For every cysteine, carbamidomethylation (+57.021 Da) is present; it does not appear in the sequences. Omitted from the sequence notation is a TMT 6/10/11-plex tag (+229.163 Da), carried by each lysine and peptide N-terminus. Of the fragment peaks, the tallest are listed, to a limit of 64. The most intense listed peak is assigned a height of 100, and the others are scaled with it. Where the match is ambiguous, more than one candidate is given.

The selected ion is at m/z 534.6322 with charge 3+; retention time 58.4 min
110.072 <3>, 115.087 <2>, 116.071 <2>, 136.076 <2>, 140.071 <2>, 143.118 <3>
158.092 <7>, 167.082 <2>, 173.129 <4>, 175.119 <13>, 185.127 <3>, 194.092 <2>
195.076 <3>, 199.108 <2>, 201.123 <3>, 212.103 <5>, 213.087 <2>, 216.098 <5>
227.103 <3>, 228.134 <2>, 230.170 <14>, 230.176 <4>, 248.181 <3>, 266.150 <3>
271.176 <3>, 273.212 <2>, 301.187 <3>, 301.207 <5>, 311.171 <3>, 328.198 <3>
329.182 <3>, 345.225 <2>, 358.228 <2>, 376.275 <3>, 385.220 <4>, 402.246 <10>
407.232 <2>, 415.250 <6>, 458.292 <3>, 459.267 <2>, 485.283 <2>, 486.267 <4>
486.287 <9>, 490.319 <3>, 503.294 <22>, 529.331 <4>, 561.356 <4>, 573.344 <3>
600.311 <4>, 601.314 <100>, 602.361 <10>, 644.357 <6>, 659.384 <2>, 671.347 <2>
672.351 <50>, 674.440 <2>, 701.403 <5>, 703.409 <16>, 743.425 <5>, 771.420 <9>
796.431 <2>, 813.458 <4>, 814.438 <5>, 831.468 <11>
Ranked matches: {"AGGADAVQTVTGGLR": "99%"}
Formula: C64[13C]4H117N20[15N]O23; Intensity explained: 80%; Bond coverage: 13 of 14; Protein: EH domain-containing protein 4 (EHD4, Q9H223); Location: 15-29
Identified fragments: y1+ +R = 175.119, y3+ +GL = 345.225, y4+ +G = 402.246, y5+ +T = 503.294, y6+ +V = 602.361, y7+ +T = 703.409, y8+ +Q = 831.468, b1+ +A = 301.207, b2+ +G = 358.228, b3+ +G = 415.250, b4+ +A = 486.287, b5+ +D = 601.314, b6+ +A = 672.351, b7+ +V = 771.420, y1-NH3+ = 158.092, y2-NH3+ = 271.176, y3-NH3+ = 328.198, y4-NH3+ = 385.220, y5-H2O+ = 485.283, y5-NH3+ = 486.267, y8-H2O+ = 813.458, y8-NH3+ = 814.438, y8-H2O++ = 407.232, a1+ = 273.212, a4+ = 458.292, a6+ = 644.357, a7+ = 743.425, internal-TV-CO = 173.129, internal-TV = 201.123, internal-TGG = 216.098, internal-VQ = 228.134, internal-VQT-H2O = 311.171, internal-VQT = 329.182, cleaved tag = 230.170

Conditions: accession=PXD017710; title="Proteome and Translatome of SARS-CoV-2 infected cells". The analysed material came from Homo sapiens. Conditions of this sample: run type: fraction series; material: cells; fraction: 4. Proteins were proteolysed with trypsin. The mass spectrometer used was Q Exactive HF, with HCD as the fragmentation method.